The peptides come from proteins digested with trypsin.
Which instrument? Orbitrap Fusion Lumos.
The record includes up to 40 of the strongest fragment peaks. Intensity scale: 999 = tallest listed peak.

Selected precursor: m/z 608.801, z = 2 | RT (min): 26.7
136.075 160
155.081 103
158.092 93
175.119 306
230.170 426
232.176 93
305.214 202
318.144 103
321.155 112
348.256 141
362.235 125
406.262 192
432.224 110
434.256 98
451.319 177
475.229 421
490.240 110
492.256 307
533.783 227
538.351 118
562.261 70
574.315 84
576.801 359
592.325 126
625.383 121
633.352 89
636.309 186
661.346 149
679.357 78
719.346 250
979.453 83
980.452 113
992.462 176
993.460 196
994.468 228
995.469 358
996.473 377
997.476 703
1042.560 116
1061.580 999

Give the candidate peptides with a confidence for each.
[TMTpro]-EM[Oxidation]GSPGYR
Est. probability: 0.99

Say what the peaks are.
175.119 y1+; 492.256 y4+; 636.309 y6+; 434.256 b1+; 158.092 y1-NH3+; 321.155 y2-NH3+; 475.229 y4-NH3+; 562.261 y5-NH3+; 719.346 y7-CH4SO+; 574.315 b3-CH4SO+; 661.346 b4-CH4SO+; 406.262 a1+; 576.801 precursor-CH4SO++; 318.144 internal-PGY; 136.075 immonium Y; 305.214 cleaved tag

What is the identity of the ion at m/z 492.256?
The ion y4+ gives the peak at m/z 492.256; it corresponds to the last 4 residues (PGYR), charge 1+.

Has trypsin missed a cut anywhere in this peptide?
Missed sites: 0.

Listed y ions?
y1, y4 and y6.